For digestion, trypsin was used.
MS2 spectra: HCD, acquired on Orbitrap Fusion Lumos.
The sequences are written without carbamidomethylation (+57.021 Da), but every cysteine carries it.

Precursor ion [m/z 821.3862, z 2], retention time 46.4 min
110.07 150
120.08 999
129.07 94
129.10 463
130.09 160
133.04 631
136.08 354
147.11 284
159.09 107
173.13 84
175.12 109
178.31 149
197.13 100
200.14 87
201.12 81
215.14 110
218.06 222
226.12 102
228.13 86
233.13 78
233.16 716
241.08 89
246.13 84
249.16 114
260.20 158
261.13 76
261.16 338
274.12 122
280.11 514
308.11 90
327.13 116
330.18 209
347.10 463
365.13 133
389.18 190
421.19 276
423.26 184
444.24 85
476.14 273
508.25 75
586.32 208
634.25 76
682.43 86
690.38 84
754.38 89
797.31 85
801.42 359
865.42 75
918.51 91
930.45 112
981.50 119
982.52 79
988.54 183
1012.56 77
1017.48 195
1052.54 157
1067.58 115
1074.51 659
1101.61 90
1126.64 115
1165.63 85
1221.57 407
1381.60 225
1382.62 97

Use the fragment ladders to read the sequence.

With a charge of 2+, the precursor at m/z 821.3862 amounts to 1640.758 Da as a neutral molecule.

y ions read from the C-terminal end; the starting point is water plus a proton (19.018):
y1 147.11: +128.09 = K
y2 260.20: +113.09 = L/I
y3 423.26: +163.06 = Y
y4 586.32: +163.06 = Y
y ion 801.42: +215.10 = possibly N + T, or Q + S (order not shown)
y ion 930.45: +129.03 = E
y ion 1017.48: +87.03 = S
y ion 1074.51: +57.03 = G
y ion 1221.57: +147.06 = F
y ion 1381.60: +160.03 = C(+57.02)
The whole peptide (MH+) lies 260.17 above the last y ion, matching possibly F + L/I (order not shown)

b fragments, read from the N-terminus, starting with one proton (1.007):
b2 261.16: +260.15 = possibly F + L/I (order not shown)
b3 421.19: +160.03 = C(+57.02)

Sequence with mass gaps: {260.15}CFGSE{215.10}YYLK. Read L as L or I.

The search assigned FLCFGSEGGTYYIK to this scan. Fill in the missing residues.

The gap of 260.15 is FL, calculated 260.152.
The gap of 215.10 is GGT, calculated 215.091.
The peptide's calculated mass is 1640.754 Da.

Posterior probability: 0.99
What each peak is: imm. F (120.08), y1-H2O (129.10), y1-NH3 (130.09), imm. C(cam) (133.04), imm. Y (136.08), y1 (147.11), a2 (233.16), LC-CO internal (246.13), y2 (260.20), b2 (261.16), LC internal (274.12), CF-CO internal (280.11), CF internal (308.11), YY internal (327.13), CFG internal (365.13), b3 (421.19), y3 (423.26), y4 (586.32), y7 (801.42), y8 (930.45), y9 (1017.48), y10 (1074.51), y11 (1221.57), y12 (1381.60)